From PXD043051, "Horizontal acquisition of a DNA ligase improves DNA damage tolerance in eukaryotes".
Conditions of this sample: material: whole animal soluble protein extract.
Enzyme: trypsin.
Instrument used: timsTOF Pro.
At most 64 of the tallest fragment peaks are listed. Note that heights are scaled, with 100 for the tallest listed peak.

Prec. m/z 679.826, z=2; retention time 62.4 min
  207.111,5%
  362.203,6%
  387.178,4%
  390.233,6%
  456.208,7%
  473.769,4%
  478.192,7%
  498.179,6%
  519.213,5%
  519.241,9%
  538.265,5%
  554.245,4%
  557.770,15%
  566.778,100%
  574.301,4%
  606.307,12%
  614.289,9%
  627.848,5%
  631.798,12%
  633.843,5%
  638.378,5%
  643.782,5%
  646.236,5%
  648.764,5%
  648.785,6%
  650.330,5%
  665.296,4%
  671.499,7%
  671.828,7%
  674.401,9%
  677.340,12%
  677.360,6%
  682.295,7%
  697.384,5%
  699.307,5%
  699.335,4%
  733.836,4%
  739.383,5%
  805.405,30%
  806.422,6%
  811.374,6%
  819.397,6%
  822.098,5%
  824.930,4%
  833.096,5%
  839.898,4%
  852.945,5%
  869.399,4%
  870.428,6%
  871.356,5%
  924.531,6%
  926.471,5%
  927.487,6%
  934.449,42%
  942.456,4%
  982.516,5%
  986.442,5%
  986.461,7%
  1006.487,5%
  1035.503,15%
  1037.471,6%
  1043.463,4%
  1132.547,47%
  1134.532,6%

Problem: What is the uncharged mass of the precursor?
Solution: The neutral mass is 1357.637 Da, from (m/z − 1.00728) × 2.

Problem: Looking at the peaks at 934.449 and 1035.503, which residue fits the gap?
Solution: The gap comes to 101.054. The residue that fits is threonine (T), residue mass 101.048.

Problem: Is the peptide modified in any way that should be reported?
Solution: No, nothing to report.

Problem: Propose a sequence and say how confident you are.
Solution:
#1 PEPTEGAASETAAK, probability 0.99

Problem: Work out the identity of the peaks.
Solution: 390.233 y4, 606.307 y6, 677.340 y7, 805.405 y9, 934.449 y10, 1035.503 y11, 1132.547 y12, 566.778 y12++, 554.245 b5, 682.295 b7, 557.770 y12-H2O++, 456.208 internal PTEGA

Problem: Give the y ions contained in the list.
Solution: y4, y6, y7, y9, y10, y11 and y12.

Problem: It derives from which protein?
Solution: Ig-like domain-containing protein (EDS130_LOCUS4073, A0A813RV22, Adineta ricciae), residues 377 to 390 (shared; other genes: 2).

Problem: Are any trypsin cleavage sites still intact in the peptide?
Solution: Count: 0.

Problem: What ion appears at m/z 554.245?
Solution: Peak at m/z 554.245, assigned b5: the first 5 residues (PEPTE), charge 1+.